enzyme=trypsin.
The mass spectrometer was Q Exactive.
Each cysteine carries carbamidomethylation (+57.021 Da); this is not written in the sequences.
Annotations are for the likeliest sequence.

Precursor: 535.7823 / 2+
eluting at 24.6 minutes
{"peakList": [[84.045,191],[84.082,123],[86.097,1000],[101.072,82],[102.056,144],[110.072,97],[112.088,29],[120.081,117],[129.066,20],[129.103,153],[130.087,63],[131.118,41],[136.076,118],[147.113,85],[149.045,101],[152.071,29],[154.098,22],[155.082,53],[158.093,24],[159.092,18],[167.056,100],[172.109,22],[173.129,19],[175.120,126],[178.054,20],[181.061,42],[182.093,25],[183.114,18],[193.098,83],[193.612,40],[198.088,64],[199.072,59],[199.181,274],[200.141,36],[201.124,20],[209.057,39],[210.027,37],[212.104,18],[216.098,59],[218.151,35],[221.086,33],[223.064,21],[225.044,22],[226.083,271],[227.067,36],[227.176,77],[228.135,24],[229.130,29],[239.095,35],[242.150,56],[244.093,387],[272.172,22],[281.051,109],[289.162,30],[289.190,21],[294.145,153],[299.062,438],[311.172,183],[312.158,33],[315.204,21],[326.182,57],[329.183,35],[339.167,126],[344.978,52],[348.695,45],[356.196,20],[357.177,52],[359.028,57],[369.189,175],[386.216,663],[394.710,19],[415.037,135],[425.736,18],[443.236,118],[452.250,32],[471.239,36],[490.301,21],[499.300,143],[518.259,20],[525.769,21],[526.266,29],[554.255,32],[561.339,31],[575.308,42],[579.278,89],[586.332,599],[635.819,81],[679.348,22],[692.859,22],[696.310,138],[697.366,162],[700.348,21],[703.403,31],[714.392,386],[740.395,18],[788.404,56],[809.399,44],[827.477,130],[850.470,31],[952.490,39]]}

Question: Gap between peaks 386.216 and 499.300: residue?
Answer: The interval measures 113.084 and matches leucine or isoleucine (L/I), residue mass 113.084.

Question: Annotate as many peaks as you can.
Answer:
  175.120 y1
  289.162 y3
  386.216 y4
  499.300 y5
  586.332 y6
  714.392 y7
  827.477 y8
  244.093 b2
  357.177 b3
  158.093 y1-NH3
  369.189 y4-NH3
  697.366 y7-NH3
  348.695 y7-H2O^2
  226.083 b2-H2O
  227.067 b2-NH3
  339.167 b3-H2O
  554.255 b5-H2O
  102.056 a1
  216.098 a2
  329.183 a3
  155.082 int PG
  173.129 int SL-CO
  183.114 int SL-H2O
  200.141 int NI-CO
  201.124 int SL
  212.104 int PGG
  228.135 int NI
  242.150 int IQ
  356.196 int NIQ
  84.045 imm(E-H2O)
  86.097 imm(L/I)
  101.072 imm(Q)
  112.088 imm(R-NH3)

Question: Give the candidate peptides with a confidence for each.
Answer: ENIQSLPGGR
Probability: 0.99

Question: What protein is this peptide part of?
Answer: BUB protein kinase (FUG_LOCUS580625, A0A4E9EMY9, Gibberella zeae), residues 18 to 27; it is shared, with other genes numbering 1.